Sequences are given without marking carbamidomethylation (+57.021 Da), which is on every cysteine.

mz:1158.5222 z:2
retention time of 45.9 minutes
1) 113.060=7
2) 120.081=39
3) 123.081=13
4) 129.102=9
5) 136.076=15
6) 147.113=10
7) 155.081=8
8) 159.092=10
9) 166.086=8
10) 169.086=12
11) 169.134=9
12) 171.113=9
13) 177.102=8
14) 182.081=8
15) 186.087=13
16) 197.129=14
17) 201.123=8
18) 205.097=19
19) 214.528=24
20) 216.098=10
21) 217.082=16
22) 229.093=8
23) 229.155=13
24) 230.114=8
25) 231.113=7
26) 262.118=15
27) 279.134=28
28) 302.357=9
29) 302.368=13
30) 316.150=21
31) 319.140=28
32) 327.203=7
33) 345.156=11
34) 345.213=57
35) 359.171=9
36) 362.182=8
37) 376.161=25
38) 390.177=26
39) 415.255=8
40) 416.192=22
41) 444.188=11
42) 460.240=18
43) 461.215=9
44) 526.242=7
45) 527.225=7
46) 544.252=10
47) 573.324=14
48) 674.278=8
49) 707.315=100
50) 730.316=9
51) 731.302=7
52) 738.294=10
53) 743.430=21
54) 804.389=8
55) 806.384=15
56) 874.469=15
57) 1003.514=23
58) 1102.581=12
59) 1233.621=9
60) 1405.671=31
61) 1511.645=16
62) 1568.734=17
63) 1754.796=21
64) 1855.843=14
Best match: GFNAATGEYGDMVEMGILDPTK (probable)
Explained intensity: 51%; Bonds covered: 16 of 21; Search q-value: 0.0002; Termini: one end was not made by the enzyme; Residues whose order the peaks leave open: G1-F2, G7-E8, G10-D11, G16-I17, P20-T21
Ions assigned:
y3 345.21
imm(F) 120.08
y13 1405.67
b3 319.14
b4 390.18
y9 1003.51
y16 1754.80
y7 743.43
b2 205.10
y4 460.24
y14 1568.73
y8 874.47
imm(Y) 136.08
internal-FN 262.12
y17 1855.84
y5 573.32
internal-NA 186.09
y10 1102.58
b5-NH3 444.19
b6-H2O 544.25
y1 147.11
b8-H2O 730.32
internal-GI 171.11
y11 1233.62
b5 461.22
y1-H2O 129.10
a4 362.18
internal-ATG 230.11
a2 177.10
y3-H2O 327.20
b8-NH3 731.30

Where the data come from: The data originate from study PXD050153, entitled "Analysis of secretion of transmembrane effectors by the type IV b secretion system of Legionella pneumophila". The analysed material came from Legionella pneumophila. The digest was prepared with trypsin. Note that the data were acquired on Q Exactive with HCD fragmentation.